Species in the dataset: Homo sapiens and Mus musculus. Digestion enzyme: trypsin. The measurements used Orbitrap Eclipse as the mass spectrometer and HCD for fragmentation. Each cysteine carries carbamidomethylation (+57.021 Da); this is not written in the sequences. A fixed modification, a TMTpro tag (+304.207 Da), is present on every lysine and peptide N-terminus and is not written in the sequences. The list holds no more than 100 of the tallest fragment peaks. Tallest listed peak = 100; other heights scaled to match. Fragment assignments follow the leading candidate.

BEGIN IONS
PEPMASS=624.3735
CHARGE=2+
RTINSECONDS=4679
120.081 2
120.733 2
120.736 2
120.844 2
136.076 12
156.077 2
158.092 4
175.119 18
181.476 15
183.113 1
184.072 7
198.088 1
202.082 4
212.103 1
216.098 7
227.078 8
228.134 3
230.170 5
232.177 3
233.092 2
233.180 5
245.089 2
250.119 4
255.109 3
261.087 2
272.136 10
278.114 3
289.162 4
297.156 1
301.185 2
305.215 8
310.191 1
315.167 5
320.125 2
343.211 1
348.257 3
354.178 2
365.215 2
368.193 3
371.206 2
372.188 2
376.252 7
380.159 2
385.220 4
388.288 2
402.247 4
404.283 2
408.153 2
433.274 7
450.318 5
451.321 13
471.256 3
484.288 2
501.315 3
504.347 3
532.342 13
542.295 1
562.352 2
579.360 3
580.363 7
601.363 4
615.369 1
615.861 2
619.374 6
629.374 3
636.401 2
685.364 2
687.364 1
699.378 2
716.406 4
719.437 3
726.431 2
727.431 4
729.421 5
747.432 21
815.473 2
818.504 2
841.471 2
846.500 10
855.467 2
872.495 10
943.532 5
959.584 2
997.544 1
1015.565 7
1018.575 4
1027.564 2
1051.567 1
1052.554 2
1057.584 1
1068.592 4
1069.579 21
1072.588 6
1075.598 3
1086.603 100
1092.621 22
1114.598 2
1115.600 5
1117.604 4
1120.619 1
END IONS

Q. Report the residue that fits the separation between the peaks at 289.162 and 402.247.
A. Spacing 113.085 -> leucine or isoleucine (L/I), residue mass 113.084.

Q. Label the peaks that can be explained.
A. y1 +R (175.119), y2 +N (289.162), y3 +L (402.247), y4 +V (501.315), y5 +Q (629.374), y6 +S (716.406), y7 +V (815.473), y8 +G (872.495), b1 +A (376.252), b2 +G (433.274), b3 +V (532.342), b4 +S (619.374), b5 +Q (747.432), b6 +V (846.500), b7 +L (959.584), y1-NH3 (158.092), y2-NH3 (272.136), y3-NH3 (385.220), y4-NH3 (484.288), y6-NH3 (699.378), y8-NH3 (855.467), b4-H2O (601.363), b5-H2O (729.421), a1 (348.257), a3 (504.347), a5 (719.437), a6 (818.504), prec-H2O²⁺ (615.369), prec-NH3²⁺ (615.861), internal VSQ-H2O (297.156), internal VSQ (315.167), internal GVSQ (372.188), intact tag (305.215)

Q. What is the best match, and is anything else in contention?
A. {"AGVSQVLNR": "99%"}